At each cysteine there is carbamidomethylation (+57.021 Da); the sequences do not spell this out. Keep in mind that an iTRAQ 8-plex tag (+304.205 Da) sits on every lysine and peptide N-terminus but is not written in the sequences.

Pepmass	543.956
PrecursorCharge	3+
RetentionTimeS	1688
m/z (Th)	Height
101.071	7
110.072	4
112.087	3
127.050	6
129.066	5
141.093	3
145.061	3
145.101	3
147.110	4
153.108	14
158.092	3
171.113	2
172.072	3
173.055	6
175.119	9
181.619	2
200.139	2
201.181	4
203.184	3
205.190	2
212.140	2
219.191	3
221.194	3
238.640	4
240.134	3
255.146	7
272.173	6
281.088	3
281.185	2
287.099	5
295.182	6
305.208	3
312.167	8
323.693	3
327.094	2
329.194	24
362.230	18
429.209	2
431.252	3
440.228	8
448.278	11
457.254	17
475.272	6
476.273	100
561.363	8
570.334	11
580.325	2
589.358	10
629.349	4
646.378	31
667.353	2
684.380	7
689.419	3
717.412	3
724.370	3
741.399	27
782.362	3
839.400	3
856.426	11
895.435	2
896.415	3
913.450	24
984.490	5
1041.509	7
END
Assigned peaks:
mz,ion
476.273,b2
646.378,b4
741.399,y7
913.450,y9
329.194,y3
362.230,b1
457.254,y4
856.426,y8
448.278,a2
570.334,y5
589.358,b3
175.119,y1
440.228,y4-17
312.167,y3-17
561.363,a3
684.380,y6
255.146,y2-17
1041.509,y11
101.071,imm Q
272.173,y2
173.055,int(GN[+0.9840])
287.099,int(N[+0.9840]GN)
129.066,int(GA)
984.490,y10
629.349,b4-17
717.412,b5
896.415,y9-17
112.087,imm R-17
724.370,y7-17
172.072,int(GN)
158.092,y1-17
839.400,y8-17
145.061,int(GN[+0.9840]-28)
667.353,y6-17
171.113,int(LG)
What it could be:
* GNLGAGN[+0.9840]GNLQGPR, probability 99%
Formula: C60[13C]7H112N23[15N]O23
Theoretical neutral mass: 1628.8537 Da
Protein's organism: Capra hircus
Stretches of unproven order: none

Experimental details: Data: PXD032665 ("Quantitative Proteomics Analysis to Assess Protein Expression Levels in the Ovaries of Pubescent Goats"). The sample was sourced from Capra hircus. Experimental condition: strain: Anhui white goat; material: ovary; itraq mix: prepubertal and pubertal ovaries. Protease used: trypsin. Run on Q Exactive HF.